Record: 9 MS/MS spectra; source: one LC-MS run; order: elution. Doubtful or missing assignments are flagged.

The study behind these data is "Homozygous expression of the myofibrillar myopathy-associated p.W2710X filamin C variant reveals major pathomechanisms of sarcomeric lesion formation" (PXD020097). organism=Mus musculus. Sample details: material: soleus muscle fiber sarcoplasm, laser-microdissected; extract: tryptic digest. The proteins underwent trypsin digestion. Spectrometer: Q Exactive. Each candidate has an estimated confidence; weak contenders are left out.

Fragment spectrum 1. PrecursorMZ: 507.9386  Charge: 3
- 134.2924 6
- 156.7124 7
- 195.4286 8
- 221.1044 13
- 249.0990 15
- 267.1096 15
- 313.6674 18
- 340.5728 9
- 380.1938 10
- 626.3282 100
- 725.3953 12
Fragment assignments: 626.3282 -> y_5, 313.6674 -> y_5²⁺, 725.3953 -> y_6 +V, 267.1096 -> b_2 +EH, 380.1938 -> b_3 +I, 249.0990 -> b_2-H2O
Candidate: EHISTTKVPEQPR
Conf.: fairly high, 90%

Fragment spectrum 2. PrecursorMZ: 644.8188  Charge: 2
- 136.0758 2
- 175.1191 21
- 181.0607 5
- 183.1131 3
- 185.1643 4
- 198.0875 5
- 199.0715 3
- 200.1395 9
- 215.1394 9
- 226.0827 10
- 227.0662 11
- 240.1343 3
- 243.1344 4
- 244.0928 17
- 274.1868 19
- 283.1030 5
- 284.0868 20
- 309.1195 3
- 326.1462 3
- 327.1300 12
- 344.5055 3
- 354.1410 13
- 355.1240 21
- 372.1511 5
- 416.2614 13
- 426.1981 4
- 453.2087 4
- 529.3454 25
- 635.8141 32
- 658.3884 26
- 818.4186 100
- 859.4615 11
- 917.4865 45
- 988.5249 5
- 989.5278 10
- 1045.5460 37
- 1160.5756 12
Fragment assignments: 175.1191 -> y_1 +R, 416.2614 -> y_3 +QI, 529.3454 -> y_4 +L, 658.3884 -> y_5 +E, 818.4186 -> y_6 +C(+57.02), 917.4865 -> y_7 +V, 988.5249 -> y_8 +A, 1045.5460 -> y_9 +G, 1160.5756 -> y_10 +D, 244.0928 -> b_2 +QD, 372.1511 -> b_4 +GA, 226.0827 -> b_2-H2O, 227.0662 -> b_2-NH3, 283.1030 -> b_3-H2O, 284.0868 -> b_3-NH3, 354.1410 -> b_4-H2O, 355.1240 -> b_4-NH3, 453.2087 -> b_5-H2O, 635.8141 -> parent-H2O²⁺, 215.1394 -> internal EL-CO, 243.1344 -> internal EL
Candidate: QDGAVC(+57.02)ELQIR
Conf.: high, 99%

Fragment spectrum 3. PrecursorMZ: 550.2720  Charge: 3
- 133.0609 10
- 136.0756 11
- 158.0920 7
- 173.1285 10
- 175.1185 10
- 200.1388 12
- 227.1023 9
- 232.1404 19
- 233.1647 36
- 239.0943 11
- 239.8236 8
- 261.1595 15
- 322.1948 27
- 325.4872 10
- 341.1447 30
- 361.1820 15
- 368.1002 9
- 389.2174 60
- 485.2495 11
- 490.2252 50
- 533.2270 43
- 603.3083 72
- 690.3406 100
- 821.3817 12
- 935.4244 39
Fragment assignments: 175.1185 -> y_1 +R, 232.1404 -> y_2 +G, 361.1820 -> y_3 +E, 490.2252 -> y_4 +E, 603.3083 -> y_5 +I, 690.3406 -> y_6 +S, 821.3817 -> y_7 +M, 935.4244 -> y_8 +N, 261.1595 -> b_2 +FI, 389.2174 -> b_3 +Q, 158.0920 -> y_1-NH3, 233.1647 -> a_2, 227.1023 -> internal PE, 341.1447 -> internal PEN
Candidate: FIQVPENMSIEEGR
Conf.: high, 99%

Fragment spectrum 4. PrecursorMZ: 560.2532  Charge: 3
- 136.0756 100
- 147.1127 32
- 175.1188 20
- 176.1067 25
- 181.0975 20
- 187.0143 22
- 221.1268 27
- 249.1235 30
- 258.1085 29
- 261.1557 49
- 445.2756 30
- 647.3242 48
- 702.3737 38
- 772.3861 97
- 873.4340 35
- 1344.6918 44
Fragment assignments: 147.1127 -> y_1 +K, 261.1557 -> y_2 +N, 445.2756 -> y_4 +AL, 702.3737 -> y_6 +EQ, 249.1235 -> b_2 +FT, 221.1268 -> a_2, 258.1085 -> internal EQ, 136.0756 -> Y immonium
Candidate: FTYSMDTMEQALNK
Conf.: fairly high, 90%

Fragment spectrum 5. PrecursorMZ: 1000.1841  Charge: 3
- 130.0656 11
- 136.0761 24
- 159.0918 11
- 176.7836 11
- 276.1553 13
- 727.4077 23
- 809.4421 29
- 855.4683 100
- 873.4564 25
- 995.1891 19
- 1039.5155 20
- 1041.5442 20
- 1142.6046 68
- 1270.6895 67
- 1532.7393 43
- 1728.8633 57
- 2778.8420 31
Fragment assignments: 276.1553 -> y_2 +EK, 809.4421 -> y_7, 1532.7393 -> y_14, 1728.8633 -> y_16 +PV, 727.4077 -> b_6, 855.4683 -> b_7 +Q, 1041.5442 -> b_8 +W, 1142.6046 -> b_9 +T, 1270.6895 -> b_10 +K, 130.0656 -> y_2-NH3²⁺, 136.0761 -> Y immonium, 159.0918 -> W immonium
Candidate: RNEITLQWTKPVYDGGSMITGYIVEK
Conf.: fairly high, 90%

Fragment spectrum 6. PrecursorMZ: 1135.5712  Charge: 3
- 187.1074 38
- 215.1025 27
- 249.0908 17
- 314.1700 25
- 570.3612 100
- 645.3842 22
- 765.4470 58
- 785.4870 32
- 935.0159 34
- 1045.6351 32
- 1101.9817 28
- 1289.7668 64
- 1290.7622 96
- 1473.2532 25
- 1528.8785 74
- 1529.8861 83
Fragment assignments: 570.3612 -> y_5, 785.4870 -> y_7 +SK, 1045.6351 -> y_9 +FI, 1289.7668 -> y_11 +PF, 645.3842 -> y_11²⁺, 1528.8785 -> y_14 +PAA, 935.0159 -> y_18²⁺, 215.1025 -> b_2 +DV, 314.1700 -> b_3 +V, 187.1074 -> a_2, 249.0908 -> internal M(+15.99)T, 1290.7622 -> y_11+i, 1529.8861 -> y_14+i
Candidate: DVVM(+15.99)TDTSITEEQAGPGEPAAPFFISKPVVQK
Conf.: fairly high, 90%

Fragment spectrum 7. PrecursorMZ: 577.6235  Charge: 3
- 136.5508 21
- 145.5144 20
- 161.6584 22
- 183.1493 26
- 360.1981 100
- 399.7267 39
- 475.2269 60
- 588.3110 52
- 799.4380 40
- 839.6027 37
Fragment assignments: 360.1981 -> y_4, 475.2269 -> y_5 +D, 588.3110 -> y_6 +L, 399.7267 -> y_8²⁺ +PL
Candidate: GSATLMWDAPLLDGGAR
Conf.: fairly high, 90%

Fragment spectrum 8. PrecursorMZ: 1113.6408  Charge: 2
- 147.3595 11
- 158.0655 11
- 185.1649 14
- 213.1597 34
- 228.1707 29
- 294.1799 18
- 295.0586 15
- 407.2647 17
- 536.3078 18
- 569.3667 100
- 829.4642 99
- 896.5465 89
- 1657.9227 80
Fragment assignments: 896.5465 -> y_8, 1657.9227 -> y_15, 829.4642 -> y_15²⁺, 213.1597 -> b_2 +VI, 569.3667 -> b_5 +VKE, 185.1649 -> a_2, 228.1707 -> internal VK, 294.1799 -> internal PPV, 407.2647 -> internal PPIV, 536.3078 -> internal PPIVE
Candidate: VIVKEPPVFSSFPPIVETLK
Conf.: low, 60%

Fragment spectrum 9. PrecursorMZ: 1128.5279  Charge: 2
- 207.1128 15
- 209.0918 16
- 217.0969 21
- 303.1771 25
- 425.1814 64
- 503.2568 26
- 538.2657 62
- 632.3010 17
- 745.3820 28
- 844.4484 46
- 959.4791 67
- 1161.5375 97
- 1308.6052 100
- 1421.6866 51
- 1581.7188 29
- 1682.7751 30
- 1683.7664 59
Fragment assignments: 303.1771 -> y_2 +QR, 503.2568 -> y_4 +AE, 632.3010 -> y_5 +E, 745.3820 -> y_6 +L, 844.4484 -> y_7 +V, 959.4791 -> y_8 +D, 1161.5375 -> y_10 +SD, 1308.6052 -> y_11 +F, 1421.6866 -> y_12 +L, 1581.7188 -> y_13 +C(+57.02), 1682.7751 -> y_14 +T, 209.0918 -> b_2-H2O, 1683.7664 -> y_14+i
Candidate: EPFSLTC(+57.02)LFSDDVLEAEQR
Conf.: high, 99%